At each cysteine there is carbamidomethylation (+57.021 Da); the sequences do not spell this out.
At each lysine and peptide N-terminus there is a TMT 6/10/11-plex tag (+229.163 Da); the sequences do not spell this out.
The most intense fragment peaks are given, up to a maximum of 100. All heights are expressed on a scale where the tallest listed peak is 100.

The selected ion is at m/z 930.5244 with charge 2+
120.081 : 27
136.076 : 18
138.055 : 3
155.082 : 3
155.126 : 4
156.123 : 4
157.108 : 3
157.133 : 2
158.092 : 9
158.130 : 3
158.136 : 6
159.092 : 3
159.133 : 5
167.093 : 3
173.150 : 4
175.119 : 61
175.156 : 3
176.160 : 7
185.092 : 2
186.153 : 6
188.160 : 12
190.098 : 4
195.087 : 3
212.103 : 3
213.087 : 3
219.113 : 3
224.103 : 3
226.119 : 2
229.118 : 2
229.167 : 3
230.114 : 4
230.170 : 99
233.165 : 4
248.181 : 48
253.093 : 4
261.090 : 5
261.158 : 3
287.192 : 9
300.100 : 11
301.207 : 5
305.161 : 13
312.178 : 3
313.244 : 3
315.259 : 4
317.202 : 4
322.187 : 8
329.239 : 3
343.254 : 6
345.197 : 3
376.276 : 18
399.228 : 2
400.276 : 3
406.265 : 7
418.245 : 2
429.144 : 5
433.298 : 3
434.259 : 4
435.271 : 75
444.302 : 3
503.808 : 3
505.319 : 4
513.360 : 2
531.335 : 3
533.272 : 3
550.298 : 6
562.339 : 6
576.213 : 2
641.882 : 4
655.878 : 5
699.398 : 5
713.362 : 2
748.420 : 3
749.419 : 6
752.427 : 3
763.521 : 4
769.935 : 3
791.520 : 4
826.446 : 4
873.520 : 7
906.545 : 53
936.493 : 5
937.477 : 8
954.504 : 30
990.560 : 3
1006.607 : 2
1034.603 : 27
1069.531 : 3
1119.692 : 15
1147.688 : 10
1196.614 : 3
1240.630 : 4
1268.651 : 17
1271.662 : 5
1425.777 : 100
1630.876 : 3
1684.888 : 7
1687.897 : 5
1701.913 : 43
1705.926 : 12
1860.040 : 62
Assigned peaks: 175.119 [y1], 322.187 [y2], 435.271 [y3], 550.298 [y4], 713.362 [y5], 826.446 [y6], 954.504 [y7], 1069.531 [y8], 287.192 [b1], 434.259 [b2], 791.520 [b3], 906.545 [b4], 1034.603 [b5], 1147.688 [b6], 655.878 [b7(2+)], 1425.777 [b8], 769.935 [b9(2+)], 157.108 [y1-18], 158.092 [y1-17], 305.161 [y2-17], 418.245 [y3-17], 533.272 [y4-17], 936.493 [y7-18], 937.477 [y7-17], 406.265 [a2], 763.521 [a3], 1006.607 [a5], 1119.692 [a6], 1860.040 [p], 229.118 [internal-DI], 233.165 [internal-IF-28], 261.158 [internal-IF], 748.420 [internal-FKDQ], 120.081 [Imm-F], 136.076 [Imm-Y], 230.170 [cleaved tag]
Assignment: GFKDQIYDIFR
Confidence in the match: 0.99
Modifications: only the fixed ones
Chemical formula: C82[13C]8H136N18[15N]2O22
Backbone bonds with an ion: 10 of 10
Order not fixed by the main ion series: none

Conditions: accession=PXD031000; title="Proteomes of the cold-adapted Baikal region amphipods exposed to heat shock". Whole animals (pooled for small species); reduction with TCEP, alkylation with IAA, trypsin digestion and TMT 10-plex labelling on SP3 beads; nano-UPLC C18 150-min gradient, chip-based ESI, Q Exactive HCD. Recorded for this sample: organism: Eulimnogammarus cyaneus; material: whole body; mixed conditions: heat shock (24.6 °C, 24 h), control 6 °C before and after exposition, pooled reference. The peptides come from proteins digested with trypsin. What were the spectra measured on? Q Exactive. The software merged each recognised isotope cluster into one peak at charge 1.